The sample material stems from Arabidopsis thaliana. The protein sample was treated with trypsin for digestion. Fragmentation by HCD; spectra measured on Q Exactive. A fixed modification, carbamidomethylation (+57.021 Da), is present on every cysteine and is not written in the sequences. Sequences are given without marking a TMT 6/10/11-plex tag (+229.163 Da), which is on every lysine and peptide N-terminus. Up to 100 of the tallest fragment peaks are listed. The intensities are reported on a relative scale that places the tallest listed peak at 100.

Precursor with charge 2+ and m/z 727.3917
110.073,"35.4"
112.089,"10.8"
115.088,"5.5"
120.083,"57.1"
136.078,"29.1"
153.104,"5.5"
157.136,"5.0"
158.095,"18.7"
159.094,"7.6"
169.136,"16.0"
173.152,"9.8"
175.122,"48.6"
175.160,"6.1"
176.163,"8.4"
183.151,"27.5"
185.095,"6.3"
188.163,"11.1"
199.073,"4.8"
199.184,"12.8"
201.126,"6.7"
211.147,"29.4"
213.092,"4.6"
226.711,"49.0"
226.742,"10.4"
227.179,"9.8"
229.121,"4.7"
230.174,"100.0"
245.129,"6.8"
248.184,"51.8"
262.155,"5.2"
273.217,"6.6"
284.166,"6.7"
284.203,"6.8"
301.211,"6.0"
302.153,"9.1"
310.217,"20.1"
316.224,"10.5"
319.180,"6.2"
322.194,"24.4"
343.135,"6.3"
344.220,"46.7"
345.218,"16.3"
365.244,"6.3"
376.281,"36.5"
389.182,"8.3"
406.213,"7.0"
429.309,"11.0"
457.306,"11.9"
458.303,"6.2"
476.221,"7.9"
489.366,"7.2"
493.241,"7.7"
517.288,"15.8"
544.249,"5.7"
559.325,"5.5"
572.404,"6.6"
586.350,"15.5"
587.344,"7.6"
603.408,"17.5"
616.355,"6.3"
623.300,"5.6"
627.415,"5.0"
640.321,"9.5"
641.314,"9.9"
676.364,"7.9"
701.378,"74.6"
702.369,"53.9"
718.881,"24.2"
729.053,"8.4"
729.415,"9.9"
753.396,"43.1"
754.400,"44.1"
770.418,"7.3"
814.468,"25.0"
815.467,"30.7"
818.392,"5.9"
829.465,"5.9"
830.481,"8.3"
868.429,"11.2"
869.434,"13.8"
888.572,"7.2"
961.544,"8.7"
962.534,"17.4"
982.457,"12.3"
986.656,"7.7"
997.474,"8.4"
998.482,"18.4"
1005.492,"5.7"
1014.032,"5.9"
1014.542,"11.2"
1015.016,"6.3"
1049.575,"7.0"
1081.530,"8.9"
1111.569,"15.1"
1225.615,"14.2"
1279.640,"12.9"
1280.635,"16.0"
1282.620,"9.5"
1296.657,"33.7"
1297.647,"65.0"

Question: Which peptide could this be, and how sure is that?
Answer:
- NIEDIFSSGSR: 99%

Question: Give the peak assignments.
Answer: 175.122: y1; 262.155: y2; 319.180: y3; 406.213: y4; 493.241: y5; 640.321: y6; 753.396: y7; 868.429: y8; 997.474: y9; 344.220: b1; 457.306: b2; 586.350: b3; 701.378: b4; 814.468: b5; 961.544: b6; 1279.640: b10; 158.095: y1-NH3; 245.129: y2-NH3; 302.153: y3-NH3; 389.182: y4-NH3; 476.221: y5-NH3; 623.300: y6-NH3; 316.224: a1; 429.309: a2; 718.881: prec-NH3++; 112.089: imm R-NH3; 120.083: imm F; 230.174: whole tag; 345.218: b1 iso1; 458.303: b2 iso1; 587.344: b3 iso1; 1280.635: b10 iso1

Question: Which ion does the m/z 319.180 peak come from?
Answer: The annotation at m/z 319.180 is y3, which stands for the last 3 residues (GSR), charge 1+.